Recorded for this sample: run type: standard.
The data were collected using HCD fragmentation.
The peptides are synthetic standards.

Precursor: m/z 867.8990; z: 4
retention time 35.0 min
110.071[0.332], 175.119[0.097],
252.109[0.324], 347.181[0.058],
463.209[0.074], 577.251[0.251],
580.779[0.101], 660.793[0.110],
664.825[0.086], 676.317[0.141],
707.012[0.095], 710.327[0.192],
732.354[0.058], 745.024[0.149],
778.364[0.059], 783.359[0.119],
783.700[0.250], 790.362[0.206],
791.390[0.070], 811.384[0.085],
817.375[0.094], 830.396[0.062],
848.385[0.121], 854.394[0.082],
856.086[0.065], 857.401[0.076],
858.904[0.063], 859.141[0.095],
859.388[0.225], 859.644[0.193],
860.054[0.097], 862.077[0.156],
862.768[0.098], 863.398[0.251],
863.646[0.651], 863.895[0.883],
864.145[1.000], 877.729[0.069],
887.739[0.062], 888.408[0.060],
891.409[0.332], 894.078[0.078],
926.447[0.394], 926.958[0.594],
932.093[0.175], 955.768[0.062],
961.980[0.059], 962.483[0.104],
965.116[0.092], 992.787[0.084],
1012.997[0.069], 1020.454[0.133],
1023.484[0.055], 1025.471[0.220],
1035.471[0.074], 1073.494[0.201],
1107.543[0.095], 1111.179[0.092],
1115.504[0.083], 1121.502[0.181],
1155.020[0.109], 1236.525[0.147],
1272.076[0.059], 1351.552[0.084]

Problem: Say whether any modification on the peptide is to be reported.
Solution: Yes. Reportable: carbamidomethylation on C11, carbamidomethylation on C17 and carbamidomethylation on C27.

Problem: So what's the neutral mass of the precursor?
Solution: From (m/z − 1.00728) × 4 we get 3467.567 Da.

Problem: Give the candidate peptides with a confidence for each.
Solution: HNLELTMSPHC(+57.02)VPSKLC(+57.02)LDDTETNVNC(+57.02)QR, firm, 99%

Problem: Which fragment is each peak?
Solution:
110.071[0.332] H immonium, 175.119[0.097] y(1),
252.109[0.324] b(2), 347.181[0.058] b(3)-H2O,
463.209[0.074] y(3), 577.251[0.251] y(4),
580.779[0.101] b(10)^2, 660.793[0.110] b(11)^2,
664.825[0.086] none, 676.317[0.141] y(5),
707.012[0.095] none, 710.327[0.192] b(12)^2,
732.354[0.058] none, 745.024[0.149] b(19)^3,
778.364[0.059] none, 783.359[0.119] b(20)^3,
783.700[0.250] b(20)^3 13C, 790.362[0.206] y(6),
791.390[0.070] none, 811.384[0.085] none,
817.375[0.094] none, 830.396[0.062] none,
848.385[0.121] y(21)^3, 854.394[0.082] none,
856.086[0.065] none, 857.401[0.076] none,
858.904[0.063] none, 859.141[0.095] none,
859.388[0.225] none, 859.644[0.193] none,
860.054[0.097] b(22)^3, 862.077[0.156] none,
862.768[0.098] none, 863.398[0.251] precursor-H2O^4,
863.646[0.651] precursor-NH3^4, 863.895[0.883] precursor-NH3^4 13C,
864.145[1.000] precursor-NH3^4 13C2, 877.729[0.069] none,
887.739[0.062] none, 888.408[0.060] none,
891.409[0.332] y(7), 894.078[0.078] none,
926.447[0.394] b(8), 926.958[0.594] none,
932.093[0.175] none, 955.768[0.062] none,
961.980[0.059] none, 962.483[0.104] none,
965.116[0.092] none, 992.787[0.084] none,
1012.997[0.069] none, 1020.454[0.133] y(8),
1023.484[0.055] b(9), 1025.471[0.220] y(17)^2,
1035.471[0.074] y(26)^3, 1073.494[0.201] none,
1107.543[0.095] none, 1111.179[0.092] y(28)^3,
1115.504[0.083] none, 1121.502[0.181] y(9),
1155.020[0.109] y(19)^2, 1236.525[0.147] y(10),
1272.076[0.059] y(21)^2, 1351.552[0.084] y(11)

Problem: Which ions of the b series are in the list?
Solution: b2, b8, b9, b10, b11, b12, b19, b20 and b22.

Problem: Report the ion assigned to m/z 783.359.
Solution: m/z 783.359 is due to b(20)^3, that is, the first 20 residues (HNLELTMSPHCVPSKLCLDD), charge 3+.

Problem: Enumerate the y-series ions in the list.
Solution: y1, y3, y4, y5, y6, y7, y8, y9, y10, y11, y17, y19, y21, y26 and y28.

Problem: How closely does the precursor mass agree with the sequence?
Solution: Taking 867.8995 as the calculated m/z, the error equals -0.6 ppm.